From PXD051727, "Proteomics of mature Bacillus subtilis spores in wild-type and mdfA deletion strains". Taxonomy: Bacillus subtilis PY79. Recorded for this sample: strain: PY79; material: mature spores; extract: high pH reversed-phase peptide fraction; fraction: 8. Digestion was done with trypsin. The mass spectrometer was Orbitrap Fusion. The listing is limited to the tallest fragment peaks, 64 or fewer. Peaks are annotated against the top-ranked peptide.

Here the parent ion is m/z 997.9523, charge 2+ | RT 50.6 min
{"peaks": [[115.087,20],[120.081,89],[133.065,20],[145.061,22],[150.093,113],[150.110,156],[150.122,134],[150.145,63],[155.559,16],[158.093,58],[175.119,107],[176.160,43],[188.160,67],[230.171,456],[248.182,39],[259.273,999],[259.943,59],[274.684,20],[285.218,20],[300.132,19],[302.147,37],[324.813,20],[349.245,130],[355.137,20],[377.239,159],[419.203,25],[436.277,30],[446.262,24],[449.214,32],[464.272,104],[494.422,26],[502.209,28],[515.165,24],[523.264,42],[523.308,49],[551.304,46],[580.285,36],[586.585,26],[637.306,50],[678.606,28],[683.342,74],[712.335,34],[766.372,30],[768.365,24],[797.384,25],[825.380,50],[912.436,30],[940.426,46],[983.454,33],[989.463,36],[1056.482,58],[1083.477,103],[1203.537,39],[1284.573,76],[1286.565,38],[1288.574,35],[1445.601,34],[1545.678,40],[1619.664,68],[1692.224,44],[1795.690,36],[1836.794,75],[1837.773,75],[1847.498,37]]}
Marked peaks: 175.119: y1; 523.264: y5; 580.285: y6; 637.306: y7; 912.436: y10; 1056.482: y12; 1284.573: y16; 377.239: b1; 464.272: b2; 551.304: b3; 825.380: b6; 1083.477: b10; 158.093: y1-NH3; 302.147: y3-NH3; 449.214: y4-NH3; 446.262: b2-H2O; 349.245: a1; 436.277: a2; 523.308: a3; 797.384: a6; 120.081: immonium F; 230.171: cleaved tag
Rank 1: [TMT6plex]-FSSC[Carbamidomethyl]GGGGGSFGAGGGFGSR
How sure: 0.99
Chemical formula: C81[13C]4H124N25[15N]O28S
Theoretical neutral mass: 1993.8904 Da
Precursor error: -0.2 ppm
Stretches of unproven order: G9-S10, F11-A13, G16-S19